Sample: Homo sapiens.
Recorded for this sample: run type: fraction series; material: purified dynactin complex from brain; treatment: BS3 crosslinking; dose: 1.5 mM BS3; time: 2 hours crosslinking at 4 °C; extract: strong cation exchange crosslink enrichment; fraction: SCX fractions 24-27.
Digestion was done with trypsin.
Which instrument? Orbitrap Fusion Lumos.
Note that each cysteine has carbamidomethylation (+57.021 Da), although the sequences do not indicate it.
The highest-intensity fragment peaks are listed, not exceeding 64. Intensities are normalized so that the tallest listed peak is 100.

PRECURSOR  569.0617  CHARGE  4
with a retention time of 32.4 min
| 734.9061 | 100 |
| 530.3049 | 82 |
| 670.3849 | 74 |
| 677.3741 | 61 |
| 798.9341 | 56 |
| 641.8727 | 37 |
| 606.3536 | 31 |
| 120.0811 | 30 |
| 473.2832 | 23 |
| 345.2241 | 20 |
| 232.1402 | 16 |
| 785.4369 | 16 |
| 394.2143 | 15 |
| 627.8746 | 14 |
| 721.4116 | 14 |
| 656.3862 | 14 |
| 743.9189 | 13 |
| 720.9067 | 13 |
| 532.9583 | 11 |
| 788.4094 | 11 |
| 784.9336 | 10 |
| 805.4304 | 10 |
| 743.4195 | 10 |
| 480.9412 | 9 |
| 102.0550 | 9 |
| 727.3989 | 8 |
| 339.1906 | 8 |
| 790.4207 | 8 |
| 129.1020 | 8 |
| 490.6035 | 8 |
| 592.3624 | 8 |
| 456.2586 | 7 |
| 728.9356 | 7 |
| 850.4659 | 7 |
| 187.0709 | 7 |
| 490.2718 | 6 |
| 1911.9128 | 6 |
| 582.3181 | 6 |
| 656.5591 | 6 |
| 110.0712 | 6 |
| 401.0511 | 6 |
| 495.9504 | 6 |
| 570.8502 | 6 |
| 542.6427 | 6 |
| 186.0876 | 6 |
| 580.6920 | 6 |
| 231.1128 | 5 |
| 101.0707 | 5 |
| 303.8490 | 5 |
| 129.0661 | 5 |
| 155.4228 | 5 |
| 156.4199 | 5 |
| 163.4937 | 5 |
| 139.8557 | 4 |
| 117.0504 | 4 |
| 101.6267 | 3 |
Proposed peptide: RFLRKPNVAEAGEQFGQLGR
P(correct): 90%
PTMs: none
Monoisotopic mass: 2272.2189 Da
Error: -0.5 ppm
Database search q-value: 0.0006
From protein: 40-kDa huntingtin-associated protein (F8A1, P23610)
Taxon: Homo sapiens
Residues the ladder does not order: R1-E10, G19-R20
Peak assignments: 101.0707 Q immonium, 102.0550 E immonium, 120.0811 F immonium, 129.0661 int AG, 186.0876 int GQ, 187.0709 int GE, 232.1402 y2, 339.1906 y6++, 345.2241 y3, 456.2586 y4-NH3, 473.2832 y4, 490.2718 b13+++, 490.6035 b13+++ isotope, 530.3049 y5, 532.9583 b14+++, 606.3536 b10++, 641.8727 b11++, 670.3849 b12++, 677.3741 y6, 734.9061 b13++, 788.4094 y7-NH3, 790.4207 b14-NH3++, 798.9341 b14++, 805.4304 y7